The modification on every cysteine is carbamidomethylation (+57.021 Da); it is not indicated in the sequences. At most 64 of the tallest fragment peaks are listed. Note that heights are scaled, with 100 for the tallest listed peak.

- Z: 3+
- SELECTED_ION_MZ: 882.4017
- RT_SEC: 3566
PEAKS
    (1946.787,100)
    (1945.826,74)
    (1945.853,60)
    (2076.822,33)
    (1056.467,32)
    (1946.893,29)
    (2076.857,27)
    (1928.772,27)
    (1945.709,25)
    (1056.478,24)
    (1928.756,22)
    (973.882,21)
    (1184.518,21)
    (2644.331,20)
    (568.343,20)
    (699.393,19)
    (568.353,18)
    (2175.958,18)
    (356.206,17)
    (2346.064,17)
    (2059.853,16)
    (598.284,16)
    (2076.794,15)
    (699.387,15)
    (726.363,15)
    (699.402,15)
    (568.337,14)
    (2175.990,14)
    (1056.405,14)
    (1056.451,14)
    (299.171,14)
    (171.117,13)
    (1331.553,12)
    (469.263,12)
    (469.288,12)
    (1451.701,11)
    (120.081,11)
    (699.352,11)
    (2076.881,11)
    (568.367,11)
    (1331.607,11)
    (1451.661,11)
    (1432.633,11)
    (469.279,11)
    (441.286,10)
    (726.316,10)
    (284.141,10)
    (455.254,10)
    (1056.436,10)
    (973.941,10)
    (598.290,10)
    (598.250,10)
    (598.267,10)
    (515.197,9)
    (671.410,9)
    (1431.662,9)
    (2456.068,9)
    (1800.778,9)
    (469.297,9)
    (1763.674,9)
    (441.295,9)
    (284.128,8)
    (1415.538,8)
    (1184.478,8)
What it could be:
  GIQGIVMPGCAETFQDSQQWQHQ	90%
Mods: only the fixed ones | Mass error: +1.3 ppm | Share of listed intensity explained: 27% | Cleavages seen: 10 of 22 | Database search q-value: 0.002
Fragment ions: imm(F) at 120.081; y2 at 284.141; b3 at 299.171; a5 at 441.286; b5 at 469.279; b6 at 568.343; y4 at 598.267; b7 at 699.387; y8 at 1056.451; y9 at 1184.518; y10 at 1331.553; y11 at 1432.633; y16-18 at 1928.772; y16 at 1946.787; y17-18 at 2059.853

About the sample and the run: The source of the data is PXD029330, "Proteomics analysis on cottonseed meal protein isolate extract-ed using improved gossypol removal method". Taxon: Gossypium hirsutum. Experimental condition: material: cottonseed meal protein isolate; treatment: gossypol removal (phosphoric acid in ethanol). The protease here was trypsin. Spectra were acquired on TripleTOF 6600.